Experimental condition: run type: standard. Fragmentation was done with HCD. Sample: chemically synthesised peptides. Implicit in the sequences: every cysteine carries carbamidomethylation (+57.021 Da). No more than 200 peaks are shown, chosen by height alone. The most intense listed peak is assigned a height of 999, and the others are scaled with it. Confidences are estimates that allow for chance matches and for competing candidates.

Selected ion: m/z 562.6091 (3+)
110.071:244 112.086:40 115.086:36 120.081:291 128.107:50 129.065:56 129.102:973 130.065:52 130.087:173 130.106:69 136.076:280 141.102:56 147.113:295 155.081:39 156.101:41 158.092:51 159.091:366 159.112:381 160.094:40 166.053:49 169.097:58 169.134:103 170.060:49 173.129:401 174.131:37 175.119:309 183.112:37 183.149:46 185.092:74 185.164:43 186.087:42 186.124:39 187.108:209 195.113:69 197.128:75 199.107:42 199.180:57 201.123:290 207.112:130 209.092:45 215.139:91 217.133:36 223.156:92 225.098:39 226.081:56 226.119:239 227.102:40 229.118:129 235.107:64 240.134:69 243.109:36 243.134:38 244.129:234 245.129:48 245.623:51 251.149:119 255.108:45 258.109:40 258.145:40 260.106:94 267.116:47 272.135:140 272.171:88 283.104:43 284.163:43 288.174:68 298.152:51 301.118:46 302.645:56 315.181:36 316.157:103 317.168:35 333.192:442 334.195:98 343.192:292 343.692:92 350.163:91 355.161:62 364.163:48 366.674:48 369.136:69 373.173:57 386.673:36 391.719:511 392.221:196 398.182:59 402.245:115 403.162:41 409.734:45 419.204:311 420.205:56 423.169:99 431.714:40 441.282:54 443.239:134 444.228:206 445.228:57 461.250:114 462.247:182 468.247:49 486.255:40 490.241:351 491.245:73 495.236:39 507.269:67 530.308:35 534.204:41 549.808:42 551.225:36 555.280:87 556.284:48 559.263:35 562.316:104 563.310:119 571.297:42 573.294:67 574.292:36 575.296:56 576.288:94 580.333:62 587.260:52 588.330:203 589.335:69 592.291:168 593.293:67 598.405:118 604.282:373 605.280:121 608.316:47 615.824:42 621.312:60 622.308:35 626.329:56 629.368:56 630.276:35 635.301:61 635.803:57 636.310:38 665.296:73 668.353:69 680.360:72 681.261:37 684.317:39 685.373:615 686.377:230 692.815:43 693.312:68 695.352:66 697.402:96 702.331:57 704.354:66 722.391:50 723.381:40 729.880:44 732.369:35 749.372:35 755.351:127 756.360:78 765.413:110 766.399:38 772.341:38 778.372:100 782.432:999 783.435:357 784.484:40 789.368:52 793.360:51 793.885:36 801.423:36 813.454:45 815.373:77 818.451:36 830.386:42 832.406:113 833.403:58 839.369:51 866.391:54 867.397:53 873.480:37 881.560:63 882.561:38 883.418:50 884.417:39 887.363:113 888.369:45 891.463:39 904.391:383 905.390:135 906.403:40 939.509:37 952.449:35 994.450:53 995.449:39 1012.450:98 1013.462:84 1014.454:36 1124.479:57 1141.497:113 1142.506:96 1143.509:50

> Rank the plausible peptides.
RDFANQGDPPWNLR
Probability: 99%

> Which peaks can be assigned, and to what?
imm(R-NH3) (112.086), imm(F) (120.081), y(1)-NH3 (158.092), imm(W) (159.091), imm(W) 13C (160.094), y(1) (175.119), b(4)²⁺ (245.623), b(2)-NH3 (255.108), b(2) (272.135), b(5)²⁺ (302.645), y(5)²⁺ (343.192), y(5)²⁺ 13C (343.692), b(6)²⁺ (366.674), b(7)-NH3²⁺ (386.673), y(6)²⁺ (391.719), y(6)²⁺ 13C (392.221), int. PWN (398.182), y(3) (402.245), b(3) (419.204), b(3) 13C (420.205), a(4) (462.247), b(4) (490.241), b(4) 13C (491.245), int. PPWN (495.236), y(4)-NH3 (571.297), a(5) (576.288), b(5)-NH3 (587.260), y(4) (588.330), y(4) 13C (589.335), b(5) (604.282), b(5) 13C (605.280), int. PPWNL (608.316), y(5)-NH3 (668.353), y(5) (685.373), y(5) 13C (686.377), y(6)-NH3 (765.413), b(7)-NH3 (772.341), y(6) (782.432), y(6) 13C (783.435), b(7) (789.368), b(8)-NH3 (887.363), b(8)-NH3 13C (888.369), b(8) (904.391), b(8) 13C (905.390)